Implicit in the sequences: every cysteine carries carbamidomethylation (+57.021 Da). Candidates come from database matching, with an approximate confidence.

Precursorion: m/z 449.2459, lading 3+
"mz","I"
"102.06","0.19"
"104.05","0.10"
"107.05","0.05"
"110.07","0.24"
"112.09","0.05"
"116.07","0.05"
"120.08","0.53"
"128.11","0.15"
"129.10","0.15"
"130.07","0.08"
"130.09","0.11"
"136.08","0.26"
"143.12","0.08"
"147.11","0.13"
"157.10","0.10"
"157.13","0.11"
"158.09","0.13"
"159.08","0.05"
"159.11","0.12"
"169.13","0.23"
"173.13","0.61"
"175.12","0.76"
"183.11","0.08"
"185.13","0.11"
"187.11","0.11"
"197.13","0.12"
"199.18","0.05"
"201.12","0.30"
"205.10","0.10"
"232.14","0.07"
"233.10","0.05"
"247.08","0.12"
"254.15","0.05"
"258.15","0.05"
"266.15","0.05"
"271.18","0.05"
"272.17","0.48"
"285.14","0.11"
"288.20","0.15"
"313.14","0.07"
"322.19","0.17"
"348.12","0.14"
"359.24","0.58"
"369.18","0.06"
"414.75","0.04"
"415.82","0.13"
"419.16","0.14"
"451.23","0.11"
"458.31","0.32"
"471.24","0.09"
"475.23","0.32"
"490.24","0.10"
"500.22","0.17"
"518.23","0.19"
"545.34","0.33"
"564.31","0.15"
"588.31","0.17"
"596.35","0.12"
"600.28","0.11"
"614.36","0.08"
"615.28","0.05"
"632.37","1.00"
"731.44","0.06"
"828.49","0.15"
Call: VTMDAPVSSVALR (99%)
Modifications: none | Mass error: +6.5 ppm | Matched intensity: 60% | Backbone bonds with an ion: 9 of 12 | Protein match: Regucalcin (RGN, Q15493) | Residues: 52-64 | Species: Homo sapiens | Observed mass: 1344.716 Da
Fragment matches: 175.12 -> y1; 288.20 -> y2; 359.24 -> y3; 458.31 -> y4; 545.34 -> y5; 632.37 -> y6; 731.44 -> y7; 828.49 -> y8; 414.75 -> y8++; 201.12 -> b2; 518.23 -> b5; 615.28 -> b6; 158.09 -> y1-NH3; 271.18 -> y2-NH3; 614.36 -> y6-H2O; 183.11 -> b2-H2O; 500.22 -> b5-H2O; 173.13 -> a2; 490.24 -> a5; 157.13 -> int(AL-CO); 159.11 -> int(VS-CO); 169.13 -> int(PV-CO); 185.13 -> int(AL); 187.11 -> int(VS); 197.13 -> int(PV); 205.10 -> int(TM-CO); 233.10 -> int(TM); 247.08 -> int(MD); 258.15 -> int(SVA); 348.12 -> int(TMD); 419.16 -> int(TMDA); 104.05 -> M immonium; 112.09 -> R-NH3 immonium

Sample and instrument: The analysed material came from Homo sapiens. Recorded for this sample: method: Q Exactive, LC-MS/MS. Digestion: trypsin. The technique used to fragment the peptides was HCD.